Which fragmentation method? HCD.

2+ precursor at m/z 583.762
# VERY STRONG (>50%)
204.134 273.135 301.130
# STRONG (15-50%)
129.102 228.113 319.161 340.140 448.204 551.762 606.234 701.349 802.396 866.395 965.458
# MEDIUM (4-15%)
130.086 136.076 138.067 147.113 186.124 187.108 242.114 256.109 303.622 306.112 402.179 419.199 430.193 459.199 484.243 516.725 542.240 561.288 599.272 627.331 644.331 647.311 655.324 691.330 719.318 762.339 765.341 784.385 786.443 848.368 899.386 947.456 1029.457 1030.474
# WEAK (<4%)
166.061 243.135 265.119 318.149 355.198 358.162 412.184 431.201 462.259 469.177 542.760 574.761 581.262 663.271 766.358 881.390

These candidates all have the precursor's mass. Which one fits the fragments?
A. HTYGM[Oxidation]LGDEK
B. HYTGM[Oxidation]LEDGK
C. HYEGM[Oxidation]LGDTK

Option: B; peptide: HYTGM[Oxidation]LEDGK. Matched fragment ions of the b and y series: 10 for A, 15 for B and 4 for C.

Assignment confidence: 99%
Peak labels: {"y1-H2O": 129.102, "y1-NH3": 130.086, "imm(Y)": 136.076, "y1": 147.113, "y2-H2O": 186.124, "y2-NH3": 187.108, "y2": 204.134, "internal-LE": 243.135, "internal-YT": 265.119, "a2": 273.135, "b2": 301.130, "b5^2": 303.622, "internal-TGM[Oxidation]": 306.112, "internal-GM[Oxidation]L": 318.149, "y3": 319.161, "internal-LED": 358.162, "b3": 402.179, "internal-TGM[Oxidation]L": 419.199, "y4-H2O": 430.193, "a4": 431.201, "y4": 448.204, "b4": 459.199, "internal-YTGM[Oxidation]": 469.177, "b5-CH4SO": 542.240, "prec-CH4SO^2": 551.762, "y5": 561.288, "prec-H2O^2": 574.761, "b5": 606.234, "b6-CH4SO": 655.324, "y7-CH4SO": 701.349, "b6": 719.318, "y7": 765.341, "y8-CH4SO": 802.396, "b7": 848.368, "y8": 866.395, "b8-CH4SO": 899.386, "y9-CH4SO": 965.458, "y9": 1029.457}